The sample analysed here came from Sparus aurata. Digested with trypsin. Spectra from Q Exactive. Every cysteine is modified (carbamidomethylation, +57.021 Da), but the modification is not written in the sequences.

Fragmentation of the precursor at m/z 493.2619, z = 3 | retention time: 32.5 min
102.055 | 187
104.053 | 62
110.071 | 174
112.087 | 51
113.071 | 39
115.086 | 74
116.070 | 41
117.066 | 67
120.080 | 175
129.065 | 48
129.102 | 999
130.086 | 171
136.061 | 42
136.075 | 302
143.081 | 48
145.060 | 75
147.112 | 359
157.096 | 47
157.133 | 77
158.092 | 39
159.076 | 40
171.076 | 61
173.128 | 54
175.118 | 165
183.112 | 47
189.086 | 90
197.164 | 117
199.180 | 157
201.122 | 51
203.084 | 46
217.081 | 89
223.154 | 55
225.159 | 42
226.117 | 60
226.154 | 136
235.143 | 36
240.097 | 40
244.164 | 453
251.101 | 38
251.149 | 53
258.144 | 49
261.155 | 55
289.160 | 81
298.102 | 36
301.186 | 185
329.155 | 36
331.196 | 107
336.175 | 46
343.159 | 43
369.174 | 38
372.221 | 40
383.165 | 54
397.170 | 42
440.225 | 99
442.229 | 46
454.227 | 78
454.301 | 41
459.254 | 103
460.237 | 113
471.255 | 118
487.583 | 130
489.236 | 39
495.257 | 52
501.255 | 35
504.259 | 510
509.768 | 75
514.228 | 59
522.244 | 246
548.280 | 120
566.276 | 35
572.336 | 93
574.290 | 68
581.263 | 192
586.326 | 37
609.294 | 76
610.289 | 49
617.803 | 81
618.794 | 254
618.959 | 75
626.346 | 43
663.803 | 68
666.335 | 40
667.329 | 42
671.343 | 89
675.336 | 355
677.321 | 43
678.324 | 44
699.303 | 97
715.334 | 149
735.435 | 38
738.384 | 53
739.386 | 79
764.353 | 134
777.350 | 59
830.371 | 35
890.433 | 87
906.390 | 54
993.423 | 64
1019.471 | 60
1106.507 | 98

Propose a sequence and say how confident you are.
KLNDYRLDESPK
Conf.: 0.99
Also possible: n/a

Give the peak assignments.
{"102.055": "Imm-E", "112.087": "Imm-R-NH3", "129.102": "y1-H2O", "130.086": "y1-NH3", "136.075": "Imm-Y", "147.112": "y1", "157.096": "y3-H2O^2+", "225.159": "b2-NH3", "226.154": "y2-H2O", "244.164": "y2", "331.196": "y3", "343.159": "internal LND", "442.229": "y4-H2O", "454.227": "b4-NH3", "460.237": "y4", "471.255": "b4", "487.583": "parent-NH3^3+", "495.257": "y8-H2O^2+", "501.255": "b8-NH3^2+", "504.259": "y8^2+", "509.768": "b8^2+", "548.280": "internal DYRL", "574.290": "b9^2+", "609.294": "b10-NH3^2+", "617.803": "b10^2+", "618.794": "y10^2+", "666.335": "b11^2+", "675.336": "y11^2+", "739.386": "parent^2+"}

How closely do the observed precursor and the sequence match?
From the calculated m/z, 493.2597, an error of +4.5 ppm follows.

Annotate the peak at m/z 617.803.
mz=617.803; ion=b10^2+; description=the first 10 residues (KLNDYRLDES), charge 2+